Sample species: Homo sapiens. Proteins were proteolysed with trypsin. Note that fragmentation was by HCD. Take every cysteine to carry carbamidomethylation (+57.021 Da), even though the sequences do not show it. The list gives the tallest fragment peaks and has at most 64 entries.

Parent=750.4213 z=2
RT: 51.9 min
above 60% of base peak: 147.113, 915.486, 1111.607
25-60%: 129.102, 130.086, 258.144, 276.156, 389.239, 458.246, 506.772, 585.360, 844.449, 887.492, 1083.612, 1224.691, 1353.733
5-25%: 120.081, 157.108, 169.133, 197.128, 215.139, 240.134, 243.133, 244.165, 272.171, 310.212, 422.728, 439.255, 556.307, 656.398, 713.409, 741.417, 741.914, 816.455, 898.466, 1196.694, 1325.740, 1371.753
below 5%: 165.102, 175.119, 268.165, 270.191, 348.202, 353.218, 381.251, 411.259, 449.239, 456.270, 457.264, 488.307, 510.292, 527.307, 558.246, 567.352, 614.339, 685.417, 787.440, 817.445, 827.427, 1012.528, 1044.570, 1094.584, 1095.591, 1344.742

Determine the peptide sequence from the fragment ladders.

Precursor: m/z 750.4213; charge: 2+; neutral mass: 1498.828 Da.

The y series goes from the C-terminus, and its starting value is water plus a proton (19.018):
y1 147.113: +128.095 = K
y2 276.156: +129.043 = E
y3 389.239: +113.083 = L/I
y4 488.307: +99.068 = V
y5 585.360: +97.053 = P
y6 656.398: +71.038 = A
y7 787.440: +131.042 = M
y(n) 1044.570: +257.130 = a gap that may be A + W, or E + K, or R + T (this step gives no order)
Last y ion to MH+: 455.27 = a gap, not read here

b ladder (N-terminus first), start = proton (1.007):
b2 270.191: +269.184 = a gap that may be L/I + R (this step gives no order)
b3 456.270: +186.079 = W
b4 527.307: +71.037 = A
b5 614.339: +87.032 = S
b6 713.409: +99.070 = V
b7 844.449: +131.040 = M
b8 915.486: +71.037 = A
b10 1111.607: +196.121 = a gap that may be P + V (this step gives no order)
b11 1224.691: +113.084 = L/I
b12 1353.733: +129.042 = E
Between the last b ion and the whole peptide (MH+ - H2O): 128.09 = K

Result: [269.184 Da]WASVMAPVLEK, incomplete where a mass is shown. Any L could be I.

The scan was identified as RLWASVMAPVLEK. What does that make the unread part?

RL weighs 269.185, for the gap of 269.184.
Total: 1498.833 Da calculated, 1498.828 Da from the precursor.

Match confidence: 99%
Interpreted peaks:
147.113	y1
276.156	y2
389.239	y3
488.307	y4
585.360	y5
656.398	y6
787.440	y7
1044.570	y10
270.191	b2
456.270	b3
527.307	b4
614.339	b5
713.409	b6
844.449	b7
422.728	b7 2+
915.486	b8
458.246	b8 2+
506.772	b9 2+
1111.607	b10
556.307	b10 2+
1224.691	b11
1353.733	b12
129.102	y1-H2O
130.086	y1-NH3
258.144	y2-H2O
567.352	y5-H2O
348.202	b6-H2O 2+
827.427	b7-NH3
898.466	b8-NH3
449.239	b8-H2O 2+
1094.584	b10-NH3
685.417	a6
816.455	a7
887.492	a8
1083.612	a10
1196.694	a11
1325.740	a12
741.417	precursor-H2O 2+
741.914	precursor-NH3 2+
169.133	internal PV-CO
197.128	internal PV
215.139	internal LE-CO
243.133	internal LE
268.165	internal APV
310.212	internal PVL
381.251	internal APVL
439.255	internal PVLE
1095.591	b10-NH3 isotope